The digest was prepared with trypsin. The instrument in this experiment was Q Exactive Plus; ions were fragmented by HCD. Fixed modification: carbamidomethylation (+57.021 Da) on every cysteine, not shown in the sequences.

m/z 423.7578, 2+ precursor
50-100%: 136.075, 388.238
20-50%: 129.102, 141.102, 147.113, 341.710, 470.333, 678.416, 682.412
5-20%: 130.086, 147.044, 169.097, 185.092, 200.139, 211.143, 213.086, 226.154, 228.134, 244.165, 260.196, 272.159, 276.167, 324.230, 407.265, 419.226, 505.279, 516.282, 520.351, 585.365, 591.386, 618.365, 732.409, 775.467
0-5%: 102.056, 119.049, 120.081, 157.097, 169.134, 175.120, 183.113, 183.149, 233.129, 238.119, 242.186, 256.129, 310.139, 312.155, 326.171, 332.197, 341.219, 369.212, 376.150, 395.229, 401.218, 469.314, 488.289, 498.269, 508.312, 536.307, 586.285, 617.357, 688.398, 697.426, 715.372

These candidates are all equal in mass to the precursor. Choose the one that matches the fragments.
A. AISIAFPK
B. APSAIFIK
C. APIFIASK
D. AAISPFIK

The answer is APSAIFIK, option B. Number of matched b and y ions: 5 for A, 10 for B, 5 for C and 5 for D.

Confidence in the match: firm
Peak labels: y7 2+ 388.238; y6 678.416; y1 147.113; a2 141.102; y1-H2O 129.102; y1-NH3 130.086; y2 260.196; y5 591.386; b2 169.097; y3 407.265; internal SAIF 419.226; internal SAI 272.159; internal PSAIF 516.282; a3 228.134; y7 775.467; y4 520.351; b3 256.129; imm F 120.081; y2-H2O 242.186; internal PSAI 369.212; internal AIF 332.197; b3-H2O 238.119
Probable second peptide in the scan: YPDPLIK (2+, m/z 423.24): b3 376.150; y4 470.333; b5 586.285; y6 682.412